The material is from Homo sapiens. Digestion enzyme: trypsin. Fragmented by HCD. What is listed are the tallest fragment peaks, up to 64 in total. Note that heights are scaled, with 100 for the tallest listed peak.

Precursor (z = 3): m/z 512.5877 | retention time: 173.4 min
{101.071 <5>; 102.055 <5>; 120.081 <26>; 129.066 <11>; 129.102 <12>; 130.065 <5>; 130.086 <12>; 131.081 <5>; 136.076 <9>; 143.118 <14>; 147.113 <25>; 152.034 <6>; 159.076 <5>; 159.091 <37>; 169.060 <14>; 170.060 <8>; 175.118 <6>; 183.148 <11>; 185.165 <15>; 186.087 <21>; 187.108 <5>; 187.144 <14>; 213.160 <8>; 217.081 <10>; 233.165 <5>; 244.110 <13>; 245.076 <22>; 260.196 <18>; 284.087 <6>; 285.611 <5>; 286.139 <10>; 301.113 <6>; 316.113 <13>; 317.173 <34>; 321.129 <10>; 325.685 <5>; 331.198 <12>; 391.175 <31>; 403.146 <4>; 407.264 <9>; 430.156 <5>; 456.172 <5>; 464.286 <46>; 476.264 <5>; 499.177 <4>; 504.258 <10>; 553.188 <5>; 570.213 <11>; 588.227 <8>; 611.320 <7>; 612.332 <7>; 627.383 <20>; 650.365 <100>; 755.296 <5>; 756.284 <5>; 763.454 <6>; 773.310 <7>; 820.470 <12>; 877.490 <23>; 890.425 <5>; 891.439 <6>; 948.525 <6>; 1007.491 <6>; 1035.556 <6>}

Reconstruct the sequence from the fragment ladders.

Taking the precursor at m/z 512.5877 with its charge of 3+, we get a neutral mass of 1534.741 Da.

From a start of water plus a proton (19.018), the y ions read from the C-terminal end:
y1 147.113: +128.095 = K
y2 260.196: +113.083 = L/I
y3 407.264: +147.068 = F
y4 464.286: +57.022 = G
y5 650.365: +186.079 = W
y6 763.454: +113.089 = L/I
y7 820.470: +57.016 = G
y8 877.490: +57.020 = G
y9 948.525: +71.035 = A
y10 1035.556: +87.031 = S
Step from the final y ion to the whole peptide (MH+): 500.19 = unidentified residues

For the b series, read from the N-terminus and start from a proton (1.007):
b2 186.087: +185.080 = a gap that fits A + N, or G + Q (order open)
b3 301.113: +115.026 = D
b4 430.156: +129.043 = E
b6 588.227: +158.071 = a gap that fits A + S, or G + T (order open)
b(n) 773.310: +185.083 = a gap that fits A + N, or G + Q (order open)

Joining the ladders at b 430.156 and y 1035.556: 71.04 = A

The steps fix [gap 185.080]DEASAGGLWGFLK, where a mass stands for residues that they leave open. Mass does not tell L from I, so L stands for either.

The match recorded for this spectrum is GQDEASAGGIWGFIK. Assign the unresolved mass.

185.080 = GQ (calculated 185.080)
Calculated mass 1534.742 Da; observed 1534.741 Da.

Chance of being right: 0.99
Peak identities: 101.071 -> Q immonium | 102.055 -> E immonium | 120.081 -> F immonium | 129.066 -> internal AG | 129.102 -> y1-H2O | 130.086 -> y1-NH3 | 131.081 -> internal AS-CO | 147.113 -> y1 | 159.076 -> internal AS | 159.091 -> W immonium | 169.060 -> b2-NH3 | 186.087 -> b2 | 217.081 -> internal DE-CO | 244.110 -> internal WG | 245.076 -> internal DE | 260.196 -> y2 | 284.087 -> b3-NH3 | 301.113 -> b3 | 316.113 -> internal DEA | 317.173 -> y5-NH3 2+ | 325.685 -> y5 2+ | 391.175 -> internal WGF | 403.146 -> internal DEAS | 407.264 -> y3 | 430.156 -> b4 | 464.286 -> y4 | 504.258 -> internal IWGF | 570.213 -> b6-H2O | 588.227 -> b6 | 650.365 -> y5 | 755.296 -> b9-H2O | 756.284 -> b9-NH3 | 763.454 -> y6 | 773.310 -> b9 | 820.470 -> y7 | 877.490 -> y8 | 948.525 -> y9 | 1035.556 -> y10